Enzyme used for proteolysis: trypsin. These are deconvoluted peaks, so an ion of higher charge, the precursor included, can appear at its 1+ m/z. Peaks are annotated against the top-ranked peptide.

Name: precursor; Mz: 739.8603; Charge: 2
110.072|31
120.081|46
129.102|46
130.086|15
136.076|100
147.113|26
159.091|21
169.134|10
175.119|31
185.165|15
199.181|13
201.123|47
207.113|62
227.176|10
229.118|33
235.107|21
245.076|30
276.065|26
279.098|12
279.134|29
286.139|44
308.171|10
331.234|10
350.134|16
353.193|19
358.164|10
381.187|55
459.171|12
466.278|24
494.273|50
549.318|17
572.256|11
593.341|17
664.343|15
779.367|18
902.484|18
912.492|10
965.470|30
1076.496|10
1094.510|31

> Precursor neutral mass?
Applying (m/z − 1.00728) × 2 yields 1477.706 Da.

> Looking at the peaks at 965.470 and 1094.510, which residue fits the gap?
Here the gap is 129.040, a match for glutamate (E) with its residue mass of 129.043.

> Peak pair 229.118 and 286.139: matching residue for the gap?
The gap equals 57.021 and corresponds to glycine (G), which has a residue mass of 57.021.

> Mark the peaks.
175.119 [y1 +R], 549.318 [y4 +FVQ], 664.343 [y5 +D], 779.367 [y6 +D], 965.470 [y8 +SV], 1094.510 [y9 +E], 229.118 [b2 +DL], 286.139 [b3 +G], 381.187 [y6-18^2], 1076.496 [y9-18], 201.123 [a2], 120.081 [Imm-F]

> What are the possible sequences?
1) DLGVESVDDFVQR (confidence 99%)

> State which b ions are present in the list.
b2 and b3.

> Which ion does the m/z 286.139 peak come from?
The peak at m/z 286.139 belongs to b3, i.e. the first 3 residues (DLG), charge 1+.

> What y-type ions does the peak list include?
y1, y4, y5, y6, y8 and y9.

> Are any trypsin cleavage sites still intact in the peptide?
It has none.